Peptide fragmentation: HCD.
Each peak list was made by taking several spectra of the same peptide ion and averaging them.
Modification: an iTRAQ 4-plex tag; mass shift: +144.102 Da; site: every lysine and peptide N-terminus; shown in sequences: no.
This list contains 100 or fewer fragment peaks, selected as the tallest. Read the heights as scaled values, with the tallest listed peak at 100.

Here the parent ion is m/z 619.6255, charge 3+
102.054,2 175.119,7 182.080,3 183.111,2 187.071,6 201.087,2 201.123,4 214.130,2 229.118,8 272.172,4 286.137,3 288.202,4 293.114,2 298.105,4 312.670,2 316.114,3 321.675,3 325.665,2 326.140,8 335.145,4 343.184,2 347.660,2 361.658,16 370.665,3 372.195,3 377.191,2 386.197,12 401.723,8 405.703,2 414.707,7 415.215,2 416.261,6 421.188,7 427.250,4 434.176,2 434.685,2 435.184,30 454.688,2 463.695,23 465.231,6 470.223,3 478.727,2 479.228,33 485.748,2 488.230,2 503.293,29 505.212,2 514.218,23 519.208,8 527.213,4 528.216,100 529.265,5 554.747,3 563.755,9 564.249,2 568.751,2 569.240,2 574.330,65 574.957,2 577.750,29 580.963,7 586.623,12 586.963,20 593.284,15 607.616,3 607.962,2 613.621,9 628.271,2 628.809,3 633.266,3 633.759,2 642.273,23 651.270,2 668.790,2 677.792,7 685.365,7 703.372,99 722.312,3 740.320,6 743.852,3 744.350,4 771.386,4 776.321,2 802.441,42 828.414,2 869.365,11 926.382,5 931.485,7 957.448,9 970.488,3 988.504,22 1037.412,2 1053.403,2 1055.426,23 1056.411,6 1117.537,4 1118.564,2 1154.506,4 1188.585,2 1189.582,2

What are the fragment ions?
y1 at 175.12, y2 at 288.20, y3 at 416.26, y4 at 503.29, y5 at 574.33, y6 at 703.37, y7 at 802.44, y7 2+ at 401.72, y8 at 931.49, y9 at 988.50, y10 at 1117.54, y11 at 1188.59, b5 2+ at 335.15, b6 at 740.32, b6 2+ at 370.67, b7 at 869.37, b7 2+ at 435.18, b8 at 926.38, b8 2+ at 463.70, b9 at 1055.43, b9 2+ at 528.22, b10 2+ at 577.75, b11 2+ at 642.27, b12 2+ at 677.79, y6-H2O at 685.37, y6-H2O 2+ at 343.18, y9-H2O at 970.49, y9-H2O 2+ at 485.75, b3-H3PO4 at 427.25, b3-H3PO4 2+ at 214.13, b5-H2O at 651.27, b5-H2O 2+ at 326.14, b6-H2O at 722.31, b6-H3PO4 2+ at 321.68, b6-H2O 2+ at 361.66, b7-H3PO4 at 771.39, b7-H3PO4 2+ at 386.20, b8-H3PO4 at 828.41, b8-H3PO4 2+ at 414.71, b8-H2O 2+ at 454.69, b9-H3PO4 at 957.45, b9-H2O at 1037.41, b9-H3PO4 2+ at 479.23, b9-H2O 2+ at 519.21, b10-H2O 2+ at 568.75, b10-NH3 2+ at 569.24, b11-H3PO4 2+ at 593.28, b11-H2O 2+ at 633.27, b11-NH3 2+ at 633.76, b12-H2O 2+ at 668.79, precursor-H3PO4 3+ at 586.96, precursor-H2O 3+ at 613.62, int. EG at 187.07, int. AE at 201.09, int. EV-CO at 201.12, int. EV at 229.12, int. GEV at 286.14, int. EGE-H2O at 298.11, int. EGE at 316.11, immonium E at 102.05, b8-H3PO4 2+ isotope at 415.22, y11 isotope at 1189.58

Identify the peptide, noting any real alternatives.
1. RGS(ph)GSAEGEVEASQLR (95%)